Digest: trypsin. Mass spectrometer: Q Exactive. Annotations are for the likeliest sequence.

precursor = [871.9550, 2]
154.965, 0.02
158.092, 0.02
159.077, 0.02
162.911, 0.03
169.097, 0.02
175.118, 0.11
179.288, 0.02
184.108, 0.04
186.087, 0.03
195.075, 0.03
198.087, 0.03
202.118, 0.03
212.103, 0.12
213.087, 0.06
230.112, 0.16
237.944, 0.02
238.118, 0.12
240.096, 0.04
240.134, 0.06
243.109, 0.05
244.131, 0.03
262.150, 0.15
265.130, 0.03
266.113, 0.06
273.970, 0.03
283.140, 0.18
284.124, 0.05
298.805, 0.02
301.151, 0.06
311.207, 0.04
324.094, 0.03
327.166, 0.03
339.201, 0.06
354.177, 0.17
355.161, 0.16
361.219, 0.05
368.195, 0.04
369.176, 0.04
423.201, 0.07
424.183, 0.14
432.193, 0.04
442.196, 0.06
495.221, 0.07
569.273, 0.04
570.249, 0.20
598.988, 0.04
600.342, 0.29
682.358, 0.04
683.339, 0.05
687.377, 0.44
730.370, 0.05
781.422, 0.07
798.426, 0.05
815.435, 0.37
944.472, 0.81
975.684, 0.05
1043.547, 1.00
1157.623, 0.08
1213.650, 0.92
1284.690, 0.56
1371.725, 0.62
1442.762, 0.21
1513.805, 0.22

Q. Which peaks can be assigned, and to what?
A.
175.118: y1 +R
262.150: y2 +S
361.219: y3 +V
600.342: y6 +PAA
687.377: y7 +S
815.435: y8 +Q
944.472: y9 +E
1043.547: y10 +V
1213.650: y12 +GL
1284.690: y13 +A
1371.725: y14 +S
1442.762: y15 +A
1513.805: y16 +A
230.112: b2 +QT
301.151: b3 +A
158.092: y1-NH3
212.103: b2-H2O
213.087: b2-NH3
283.140: b3-H2O
284.124: b3-NH3
354.177: b4-H2O
355.161: b4-NH3
442.196: b5-NH3
569.273: b7-H2O
570.249: b7-NH3
682.358: b8-H2O
683.339: b8-NH3
781.422: b9-H2O
202.118: a2
159.077: internal AS
169.097: internal PA
240.134: internal PAA
244.131: internal TAA
327.166: internal SPAA
339.201: internal PAAV

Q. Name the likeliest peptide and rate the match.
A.
  QTAASAGLVEQSPAAVSR, 99%

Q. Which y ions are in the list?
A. y1, y2, y3, y6, y7, y8, y9, y10, y12, y13, y14, y15 and y16.

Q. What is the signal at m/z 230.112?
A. The annotation at m/z 230.112 is b2, which stands for the first 2 residues (QT), charge 1+.

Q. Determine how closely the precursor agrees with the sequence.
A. The calculated m/z comes out at 871.9552, for an error of -0.2 ppm.